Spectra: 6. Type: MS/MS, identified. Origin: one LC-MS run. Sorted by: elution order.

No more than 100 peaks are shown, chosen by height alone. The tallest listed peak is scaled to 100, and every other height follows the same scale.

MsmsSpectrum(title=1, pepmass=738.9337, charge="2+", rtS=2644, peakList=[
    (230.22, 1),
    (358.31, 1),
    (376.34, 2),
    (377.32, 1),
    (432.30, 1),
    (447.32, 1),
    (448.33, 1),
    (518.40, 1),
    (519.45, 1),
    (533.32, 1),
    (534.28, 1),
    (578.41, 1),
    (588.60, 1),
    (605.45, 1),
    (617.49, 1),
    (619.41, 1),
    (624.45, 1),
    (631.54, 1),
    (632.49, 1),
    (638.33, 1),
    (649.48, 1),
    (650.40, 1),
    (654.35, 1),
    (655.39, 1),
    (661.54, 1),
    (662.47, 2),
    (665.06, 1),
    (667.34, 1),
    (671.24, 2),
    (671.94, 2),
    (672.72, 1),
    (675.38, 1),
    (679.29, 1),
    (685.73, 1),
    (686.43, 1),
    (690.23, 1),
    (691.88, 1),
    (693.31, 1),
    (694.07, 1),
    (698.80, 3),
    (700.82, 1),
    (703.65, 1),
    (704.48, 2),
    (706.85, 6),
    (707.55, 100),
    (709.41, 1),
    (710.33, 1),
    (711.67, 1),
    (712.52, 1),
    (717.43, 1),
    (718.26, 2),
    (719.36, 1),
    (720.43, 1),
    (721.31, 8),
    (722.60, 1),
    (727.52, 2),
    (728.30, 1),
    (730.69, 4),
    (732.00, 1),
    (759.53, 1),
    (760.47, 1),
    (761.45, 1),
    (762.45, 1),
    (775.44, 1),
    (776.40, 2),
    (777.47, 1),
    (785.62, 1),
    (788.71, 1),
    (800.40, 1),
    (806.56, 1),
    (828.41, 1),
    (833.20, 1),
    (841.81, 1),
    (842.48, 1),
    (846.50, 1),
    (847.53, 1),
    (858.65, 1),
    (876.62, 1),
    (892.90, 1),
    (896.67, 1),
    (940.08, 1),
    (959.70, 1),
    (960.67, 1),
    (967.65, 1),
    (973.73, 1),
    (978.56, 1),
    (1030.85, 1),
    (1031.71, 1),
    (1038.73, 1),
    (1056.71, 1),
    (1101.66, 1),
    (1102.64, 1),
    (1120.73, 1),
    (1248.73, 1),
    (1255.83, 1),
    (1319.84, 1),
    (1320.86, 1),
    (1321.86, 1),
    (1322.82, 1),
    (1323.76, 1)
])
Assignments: none made
Candidate peptides:
1. (tmt)-QM(ox)NVQLAAK(tmt), 90%
Formula: C58[13C]8H115N15[15N]2O18S; Source protein: Voltage-gated hydrogen channel 1 (HVCN1, Q96D96); Neutral mass: 1475.853 Da; Residues whose order the peaks leave open: Q1-K9

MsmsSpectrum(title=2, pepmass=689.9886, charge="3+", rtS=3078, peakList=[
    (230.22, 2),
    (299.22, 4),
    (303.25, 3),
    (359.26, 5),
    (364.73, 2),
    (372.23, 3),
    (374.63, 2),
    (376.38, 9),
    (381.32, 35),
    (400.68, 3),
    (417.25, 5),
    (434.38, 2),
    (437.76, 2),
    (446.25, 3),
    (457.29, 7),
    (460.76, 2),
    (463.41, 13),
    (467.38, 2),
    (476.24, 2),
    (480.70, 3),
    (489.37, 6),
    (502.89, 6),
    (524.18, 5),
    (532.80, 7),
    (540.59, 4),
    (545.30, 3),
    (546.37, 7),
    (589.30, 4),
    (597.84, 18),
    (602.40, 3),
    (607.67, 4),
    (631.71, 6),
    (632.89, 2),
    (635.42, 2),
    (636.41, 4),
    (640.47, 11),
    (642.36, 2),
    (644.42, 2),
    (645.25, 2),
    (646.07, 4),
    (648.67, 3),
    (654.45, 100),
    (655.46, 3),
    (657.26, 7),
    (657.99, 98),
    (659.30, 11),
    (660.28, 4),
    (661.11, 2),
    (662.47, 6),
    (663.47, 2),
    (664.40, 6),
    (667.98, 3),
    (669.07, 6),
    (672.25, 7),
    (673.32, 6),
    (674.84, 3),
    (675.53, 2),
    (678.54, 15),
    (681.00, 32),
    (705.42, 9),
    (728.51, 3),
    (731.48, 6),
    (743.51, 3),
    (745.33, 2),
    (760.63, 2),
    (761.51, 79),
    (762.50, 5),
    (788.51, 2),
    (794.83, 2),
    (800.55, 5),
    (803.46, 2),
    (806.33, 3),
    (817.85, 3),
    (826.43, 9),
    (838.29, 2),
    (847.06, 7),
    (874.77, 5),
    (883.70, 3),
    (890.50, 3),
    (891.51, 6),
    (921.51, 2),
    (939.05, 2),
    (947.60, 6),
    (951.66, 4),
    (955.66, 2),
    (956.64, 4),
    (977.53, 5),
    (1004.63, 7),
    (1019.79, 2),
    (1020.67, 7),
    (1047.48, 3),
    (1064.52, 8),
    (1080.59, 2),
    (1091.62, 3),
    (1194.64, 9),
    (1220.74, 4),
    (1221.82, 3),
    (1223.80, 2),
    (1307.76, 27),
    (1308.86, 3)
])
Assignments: 303.25 (y2 +QR), 417.25 (y3 +N), 545.30 (y4 +Q), 659.30 (y5 +N), 806.33 (y6 +M(ox)), 977.53 (y8 +GN), 489.37 (y8++), 1064.52 (y9 +S), 532.80 (y9++), 589.30 (y10++ +I), 434.38 (b2 +(tmt)-GF), 602.40 (b4 +PA), 731.48 (b5 +E), 1004.63 (b7 +C(cam)I), 1091.62 (b8 +S), 705.42 (b11++ +GNM(ox)), 826.43 (b13++ +NQ), 660.28 (y5 M+1)
Candidate peptides:
1. (tmt)-GFPAEC(cam)ISGNM(ox)NQNQR, 90%
Formula: C81[13C]4H135N26[15N]O29S2; Source protein: Probable ATP-dependent RNA helicase DDX20 (DDX20, Q9UHI6); Neutral mass: 2066.944 Da; Residues whose order the peaks leave open: G1-F2, P3-A4, G9-N10, Q15-R16

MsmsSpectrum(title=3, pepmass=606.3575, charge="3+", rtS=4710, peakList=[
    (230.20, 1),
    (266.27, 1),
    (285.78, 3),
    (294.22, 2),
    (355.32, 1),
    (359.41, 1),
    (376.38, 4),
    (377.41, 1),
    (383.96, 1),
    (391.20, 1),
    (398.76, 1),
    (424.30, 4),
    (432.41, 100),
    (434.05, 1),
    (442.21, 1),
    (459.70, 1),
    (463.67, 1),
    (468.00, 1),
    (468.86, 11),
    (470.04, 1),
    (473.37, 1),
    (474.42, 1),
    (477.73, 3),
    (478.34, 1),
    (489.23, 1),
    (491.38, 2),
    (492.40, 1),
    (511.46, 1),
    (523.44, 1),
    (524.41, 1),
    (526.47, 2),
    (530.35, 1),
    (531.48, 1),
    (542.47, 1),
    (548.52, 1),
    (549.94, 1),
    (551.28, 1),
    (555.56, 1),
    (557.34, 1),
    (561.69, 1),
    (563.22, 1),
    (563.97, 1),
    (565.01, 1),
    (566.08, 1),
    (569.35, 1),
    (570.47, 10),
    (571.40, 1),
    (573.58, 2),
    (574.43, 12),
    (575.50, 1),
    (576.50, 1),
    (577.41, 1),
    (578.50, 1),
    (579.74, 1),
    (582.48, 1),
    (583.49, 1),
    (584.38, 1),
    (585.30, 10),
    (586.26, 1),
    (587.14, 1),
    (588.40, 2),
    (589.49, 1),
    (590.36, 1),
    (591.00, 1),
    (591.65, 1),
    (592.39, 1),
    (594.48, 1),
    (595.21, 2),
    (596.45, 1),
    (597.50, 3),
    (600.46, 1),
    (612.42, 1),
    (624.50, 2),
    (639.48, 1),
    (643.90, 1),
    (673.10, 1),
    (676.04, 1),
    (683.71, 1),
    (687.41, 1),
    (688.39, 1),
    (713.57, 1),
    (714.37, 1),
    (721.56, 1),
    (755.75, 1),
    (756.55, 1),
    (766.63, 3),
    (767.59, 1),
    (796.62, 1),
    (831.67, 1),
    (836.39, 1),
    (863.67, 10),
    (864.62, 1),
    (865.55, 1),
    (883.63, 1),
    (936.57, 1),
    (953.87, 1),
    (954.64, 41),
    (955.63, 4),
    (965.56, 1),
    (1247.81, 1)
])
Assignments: 376.38 (y1 +K(tmt)), 570.47 (y3 +PP), 285.78 (y3++), 766.63 (y5 +PV), 863.67 (y6 +P), 432.41 (y6++), 954.64 (b8), 477.73 (b8++), 526.47 (b9++ +P), 574.43 (b10++ +P), 624.50 (b11++ +V), 468.86 (b8-H2O++), 377.41 (y1 M+1), 571.40 (y3 M+1), 767.59 (y5 M+1), 864.62 (y6 M+1), 955.63 (b8 M+1)
Candidate peptides:
1. (tmt)-EPVGPSSAPPVPPK(tmt), 90%
Formula: C78[13C]8H139N17[15N]2O23; Source protein: Regulation of nuclear pre-mRNA domain-containing protein 2 (RPRD2, Q5VT52); Neutral mass: 1816.051 Da; Residues whose order the peaks leave open: E1-A8

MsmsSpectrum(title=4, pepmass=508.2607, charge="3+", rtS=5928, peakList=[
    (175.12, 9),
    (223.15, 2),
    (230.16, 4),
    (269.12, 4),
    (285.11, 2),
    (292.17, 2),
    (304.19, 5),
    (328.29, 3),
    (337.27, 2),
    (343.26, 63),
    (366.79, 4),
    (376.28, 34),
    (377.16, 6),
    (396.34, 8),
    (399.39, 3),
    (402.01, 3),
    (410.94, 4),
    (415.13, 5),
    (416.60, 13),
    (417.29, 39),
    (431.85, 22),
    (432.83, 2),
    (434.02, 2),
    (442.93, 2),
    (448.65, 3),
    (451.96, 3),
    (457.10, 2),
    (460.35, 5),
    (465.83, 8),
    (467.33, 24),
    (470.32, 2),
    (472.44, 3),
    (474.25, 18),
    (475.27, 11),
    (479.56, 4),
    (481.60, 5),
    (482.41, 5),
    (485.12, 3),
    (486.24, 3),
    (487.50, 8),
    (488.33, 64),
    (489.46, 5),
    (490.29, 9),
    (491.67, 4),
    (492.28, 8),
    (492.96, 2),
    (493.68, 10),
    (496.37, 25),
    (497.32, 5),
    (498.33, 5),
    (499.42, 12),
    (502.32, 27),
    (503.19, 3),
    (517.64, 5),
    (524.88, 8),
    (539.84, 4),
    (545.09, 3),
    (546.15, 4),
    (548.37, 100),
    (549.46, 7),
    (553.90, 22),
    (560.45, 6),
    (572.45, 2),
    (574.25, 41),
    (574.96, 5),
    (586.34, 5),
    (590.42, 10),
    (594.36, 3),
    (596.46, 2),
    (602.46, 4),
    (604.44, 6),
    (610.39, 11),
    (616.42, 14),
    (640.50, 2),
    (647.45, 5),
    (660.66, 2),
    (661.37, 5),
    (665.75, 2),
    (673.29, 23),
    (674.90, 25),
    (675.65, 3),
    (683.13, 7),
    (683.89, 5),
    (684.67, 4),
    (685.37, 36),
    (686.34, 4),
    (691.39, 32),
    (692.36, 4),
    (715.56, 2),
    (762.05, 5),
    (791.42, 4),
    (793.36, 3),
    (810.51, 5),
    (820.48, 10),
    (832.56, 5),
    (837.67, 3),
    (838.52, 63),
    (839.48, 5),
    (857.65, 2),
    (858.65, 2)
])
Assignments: 175.12 (y1 +R), 304.19 (y2 +E), 417.29 (y3 +L), 548.37 (y4 +M), 685.37 (y5 +H), 343.26 (y5++), 832.56 (y6 +F), 416.60 (y6++), 604.44 (b3 +(tmt)-WST), 691.39 (b4 +S), 838.52 (b5 +F), 488.33 (b6++ +H), 553.90 (b7++ +M), 610.39 (b8++ +L), 674.90 (b9++ +E), 820.48 (b5-H2O), 549.46 (y4 M+1), 686.34 (y5 M+1), 692.36 (b4 M+1), 839.48 (b5 M+1)
Candidate peptides:
1. (tmt)-WSTSFHMLER, 99%
Formula: C66[13C]4H104N17[15N]O18S; Source protein: Zinc finger BED domain-containing protein 4 (ZBED4, O75132); Neutral mass: 1521.760 Da; Residues whose order the peaks leave open: W1-T3

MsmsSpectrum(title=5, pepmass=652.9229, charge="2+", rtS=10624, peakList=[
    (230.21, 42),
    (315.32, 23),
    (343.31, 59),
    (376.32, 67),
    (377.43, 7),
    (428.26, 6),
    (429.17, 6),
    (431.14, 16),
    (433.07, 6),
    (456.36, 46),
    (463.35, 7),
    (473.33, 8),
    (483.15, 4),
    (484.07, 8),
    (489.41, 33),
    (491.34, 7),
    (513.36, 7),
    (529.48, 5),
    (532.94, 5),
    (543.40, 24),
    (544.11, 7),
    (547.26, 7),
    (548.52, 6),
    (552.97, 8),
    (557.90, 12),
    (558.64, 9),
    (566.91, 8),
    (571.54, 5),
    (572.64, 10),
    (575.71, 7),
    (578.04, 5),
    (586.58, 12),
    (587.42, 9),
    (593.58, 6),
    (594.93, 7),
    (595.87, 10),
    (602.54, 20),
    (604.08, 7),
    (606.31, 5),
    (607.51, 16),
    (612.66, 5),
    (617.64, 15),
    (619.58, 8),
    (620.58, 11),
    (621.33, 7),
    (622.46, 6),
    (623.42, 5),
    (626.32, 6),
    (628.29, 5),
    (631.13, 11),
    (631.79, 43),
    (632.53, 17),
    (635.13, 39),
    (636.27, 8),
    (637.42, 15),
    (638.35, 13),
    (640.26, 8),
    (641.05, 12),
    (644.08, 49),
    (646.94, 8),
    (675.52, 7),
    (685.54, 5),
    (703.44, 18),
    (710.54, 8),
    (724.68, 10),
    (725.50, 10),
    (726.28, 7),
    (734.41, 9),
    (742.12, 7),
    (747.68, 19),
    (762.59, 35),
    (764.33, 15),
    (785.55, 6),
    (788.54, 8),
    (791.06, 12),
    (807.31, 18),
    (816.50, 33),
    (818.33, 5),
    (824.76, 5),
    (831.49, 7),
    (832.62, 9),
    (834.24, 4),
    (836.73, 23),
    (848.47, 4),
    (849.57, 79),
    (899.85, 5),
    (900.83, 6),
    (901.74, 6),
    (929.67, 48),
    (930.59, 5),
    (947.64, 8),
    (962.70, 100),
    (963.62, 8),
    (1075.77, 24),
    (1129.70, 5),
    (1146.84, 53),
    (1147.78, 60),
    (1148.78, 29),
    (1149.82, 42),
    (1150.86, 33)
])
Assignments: 376.32 (y1 +K(tmt)), 489.41 (y2 +L), 602.54 (y3 +L), 762.59 (y4 +C(cam)), 849.57 (y5 +S), 962.70 (y6 +L), 343.31 (b1 +(tmt)-L), 456.36 (b2 +L), 543.40 (b3 +S), 703.44 (b4 +C(cam)), 816.50 (b5 +L), 929.67 (b6 +L), 831.49 (y5-H2O), 685.54 (b4-H2O), 315.32 (a1), 788.54 (a5), 644.08 (prec-H2O++), 377.43 (y1 M+1), 930.59 (b6 M+1), 963.62 (y6 M+1)
Candidate peptides:
1. (tmt)-LLSC(cam)LLK(tmt), 99%
Formula: C54[13C]8H111N11[15N]2O14S; Source protein: Protein cramped-like (CRAMP1, Q96RY5); Neutral mass: 1303.831 Da; Residues whose order the peaks leave open: none

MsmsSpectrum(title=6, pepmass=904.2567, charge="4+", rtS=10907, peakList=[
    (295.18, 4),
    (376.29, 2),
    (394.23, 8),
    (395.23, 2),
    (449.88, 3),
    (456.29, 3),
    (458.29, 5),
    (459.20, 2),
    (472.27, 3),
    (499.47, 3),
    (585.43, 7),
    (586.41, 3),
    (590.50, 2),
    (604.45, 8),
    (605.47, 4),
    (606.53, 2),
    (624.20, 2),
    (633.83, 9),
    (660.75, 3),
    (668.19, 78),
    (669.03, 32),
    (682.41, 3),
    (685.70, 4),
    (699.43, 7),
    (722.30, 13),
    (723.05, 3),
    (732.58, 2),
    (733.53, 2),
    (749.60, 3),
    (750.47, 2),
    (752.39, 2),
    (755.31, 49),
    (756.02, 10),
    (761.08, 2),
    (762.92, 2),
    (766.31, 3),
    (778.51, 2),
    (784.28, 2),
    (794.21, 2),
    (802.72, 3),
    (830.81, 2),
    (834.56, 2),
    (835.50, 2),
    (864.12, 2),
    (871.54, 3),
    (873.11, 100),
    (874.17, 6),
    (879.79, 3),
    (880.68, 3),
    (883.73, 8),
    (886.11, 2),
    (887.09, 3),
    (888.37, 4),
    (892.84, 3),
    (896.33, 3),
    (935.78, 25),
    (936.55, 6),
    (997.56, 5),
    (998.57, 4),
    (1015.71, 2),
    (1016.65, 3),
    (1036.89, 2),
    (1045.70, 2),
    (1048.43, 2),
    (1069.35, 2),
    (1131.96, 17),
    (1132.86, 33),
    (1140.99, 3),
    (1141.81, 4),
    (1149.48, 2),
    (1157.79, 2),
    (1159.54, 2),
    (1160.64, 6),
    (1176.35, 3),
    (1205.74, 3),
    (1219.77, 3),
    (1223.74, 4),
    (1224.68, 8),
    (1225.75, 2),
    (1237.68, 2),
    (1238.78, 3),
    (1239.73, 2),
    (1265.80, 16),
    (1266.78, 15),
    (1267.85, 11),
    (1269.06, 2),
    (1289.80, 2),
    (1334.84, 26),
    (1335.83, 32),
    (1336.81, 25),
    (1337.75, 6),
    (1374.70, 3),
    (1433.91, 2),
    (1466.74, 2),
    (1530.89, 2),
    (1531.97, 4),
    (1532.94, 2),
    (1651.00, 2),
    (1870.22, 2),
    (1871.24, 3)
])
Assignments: 376.29 (y1 +K(tmt)), 1334.84 (y10), 668.19 (y10++), 1433.91 (y11 +V), 1335.83 (y23++), 458.29 (b2 +(tmt)-DL), 749.60 (b5 +PPP), 1265.80 (b10), 633.83 (b10++), 1530.89 (b13 +PPA), 1219.77 (y9-H2O), 1131.96 (b20-H2O++), 1266.78 (b10 M+1)
Candidate peptides:
1. (tmt)-DLPPPPPPPQPPAPIQPQSVPPPIQPEAEK(tmt), 90%
Formula: C163[13C]8H267N37[15N]2O46; Source protein: Protein PRRC2C (PRRC2C, Q9Y520); Neutral mass: 3612.998 Da; Residues whose order the peaks leave open: D1-L2, P8-Q10, P11-A13, P14-S19, P21-E29

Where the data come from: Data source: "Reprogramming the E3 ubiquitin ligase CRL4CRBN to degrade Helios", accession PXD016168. The biological source of the sample is Homo sapiens. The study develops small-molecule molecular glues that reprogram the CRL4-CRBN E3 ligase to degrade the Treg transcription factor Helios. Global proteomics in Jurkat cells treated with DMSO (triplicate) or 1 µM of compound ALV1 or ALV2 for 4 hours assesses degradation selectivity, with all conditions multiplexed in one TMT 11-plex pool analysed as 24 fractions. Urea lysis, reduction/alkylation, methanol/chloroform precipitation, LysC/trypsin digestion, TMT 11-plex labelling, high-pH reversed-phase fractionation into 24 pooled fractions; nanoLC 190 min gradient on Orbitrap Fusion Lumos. Conditions of this sample: run type: fraction series; strain: Jurkat; material: cells; health: T-cell acute lymphoblastic leukemia cell line; time: 4 hours; tmt channels: vehicle (DMSO) x3, ALV1 1 µM, ALV2 1 µM; fraction: 18. Digestion enzyme: trypsin. Setup: Orbitrap Fusion Lumos, CID. Fragments were measured at unit resolution, so match them within 0.5 m/z.